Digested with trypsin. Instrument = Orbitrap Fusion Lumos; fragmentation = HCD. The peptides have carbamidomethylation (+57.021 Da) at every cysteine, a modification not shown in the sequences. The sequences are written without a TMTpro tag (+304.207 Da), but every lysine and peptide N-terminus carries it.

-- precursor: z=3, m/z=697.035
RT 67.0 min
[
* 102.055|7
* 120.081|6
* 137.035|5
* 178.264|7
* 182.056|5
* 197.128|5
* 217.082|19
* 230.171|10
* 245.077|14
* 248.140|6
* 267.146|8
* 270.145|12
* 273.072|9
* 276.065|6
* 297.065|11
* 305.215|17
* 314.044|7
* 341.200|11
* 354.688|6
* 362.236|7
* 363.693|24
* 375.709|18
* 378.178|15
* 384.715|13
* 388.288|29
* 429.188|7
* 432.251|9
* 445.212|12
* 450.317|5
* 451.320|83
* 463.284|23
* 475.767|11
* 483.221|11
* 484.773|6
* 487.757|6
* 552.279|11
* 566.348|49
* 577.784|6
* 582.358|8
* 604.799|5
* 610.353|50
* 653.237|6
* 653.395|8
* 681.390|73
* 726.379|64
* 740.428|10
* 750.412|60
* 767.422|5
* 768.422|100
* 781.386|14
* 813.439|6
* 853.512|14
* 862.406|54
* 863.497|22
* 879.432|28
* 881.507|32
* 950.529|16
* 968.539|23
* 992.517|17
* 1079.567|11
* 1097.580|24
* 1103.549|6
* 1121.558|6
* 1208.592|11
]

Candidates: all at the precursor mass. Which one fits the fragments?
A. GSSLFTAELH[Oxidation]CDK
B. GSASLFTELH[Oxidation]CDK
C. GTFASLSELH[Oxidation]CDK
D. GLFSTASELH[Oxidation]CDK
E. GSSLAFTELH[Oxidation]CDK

C. Ion matches (b and y): 10 for A, 10 for B, 17 for C, 13 for D and 10 for E.

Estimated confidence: high
Explained peaks:
mz,ion
768.422,b5
451.320,y1
681.390,b4
726.379,y3
750.412,b5-H2O
862.406,y4-NH3
610.353,b3
566.348,y2
881.507,b6
879.432,y4
363.693,y3++
1097.580,b8
968.539,b7
463.284,b2
863.497,b6-H2O
217.082,internal SE
305.215,cleaved tag
992.517,y5
950.529,b7-H2O
853.512,a6
552.279,y6-H2O++
483.221,internal SELH[Oxidation]
1208.592,y7
1079.567,b8-H2O
740.428,a5
653.395,a4
582.358,a3
267.146,internal LH[Oxidation]
102.055,Imm-E
362.236,b1
120.081,Imm-F
354.688,y3-H2O++
1103.549,y6-H2O
276.065,internal CD
487.757,y5-H2O++
1121.558,y6
604.799,y7++